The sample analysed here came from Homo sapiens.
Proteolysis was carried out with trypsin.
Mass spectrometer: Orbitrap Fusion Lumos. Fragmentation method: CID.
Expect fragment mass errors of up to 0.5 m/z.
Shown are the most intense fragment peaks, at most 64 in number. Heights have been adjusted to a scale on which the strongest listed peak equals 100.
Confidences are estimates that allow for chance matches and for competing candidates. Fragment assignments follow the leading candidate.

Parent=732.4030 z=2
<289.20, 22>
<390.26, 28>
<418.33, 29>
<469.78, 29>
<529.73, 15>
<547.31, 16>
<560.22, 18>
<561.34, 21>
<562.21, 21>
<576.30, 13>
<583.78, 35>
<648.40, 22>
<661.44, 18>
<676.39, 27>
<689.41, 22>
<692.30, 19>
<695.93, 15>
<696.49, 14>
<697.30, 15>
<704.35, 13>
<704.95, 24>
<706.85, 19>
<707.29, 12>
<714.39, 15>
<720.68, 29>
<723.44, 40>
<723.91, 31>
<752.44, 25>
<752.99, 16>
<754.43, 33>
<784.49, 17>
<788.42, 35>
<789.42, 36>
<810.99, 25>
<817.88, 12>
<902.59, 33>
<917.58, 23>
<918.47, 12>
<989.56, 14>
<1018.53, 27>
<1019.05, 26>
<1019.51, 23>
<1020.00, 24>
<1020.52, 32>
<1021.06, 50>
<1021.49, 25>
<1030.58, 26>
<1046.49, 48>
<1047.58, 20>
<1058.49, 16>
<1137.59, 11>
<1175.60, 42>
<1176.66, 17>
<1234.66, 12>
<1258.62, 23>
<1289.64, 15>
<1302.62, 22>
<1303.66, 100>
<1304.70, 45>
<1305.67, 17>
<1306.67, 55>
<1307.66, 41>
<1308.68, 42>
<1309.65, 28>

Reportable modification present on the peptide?
Yes. What should be reported: a TMTpro tag on the N-terminus.

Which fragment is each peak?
{"y2 +NR": 289.20, "y5 +SGE": 562.21, "y7 +LL": 788.42, "y8 +E": 917.58, "y9 +E": 1046.49, "b1 +[TMTpro]-I": 418.33, "b2 +E": 547.31, "b3 +E": 676.39, "b4 +L": 789.42, "b5 +L": 902.59, "b6 +S": 989.56, "b8 +GE": 1175.60, "b9 +N": 1289.64, "a1": 390.26, "a3": 648.40, "parent-H2O 2+": 723.44, "y8 isotope": 918.47, "y9 isotope": 1047.58, "b8 isotope": 1176.66}

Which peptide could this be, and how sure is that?
1) [TMTpro]-IEELLSGENR [99%]

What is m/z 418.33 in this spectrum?
Peak at m/z 418.33, assigned b1: the first residue (I), charge 1+.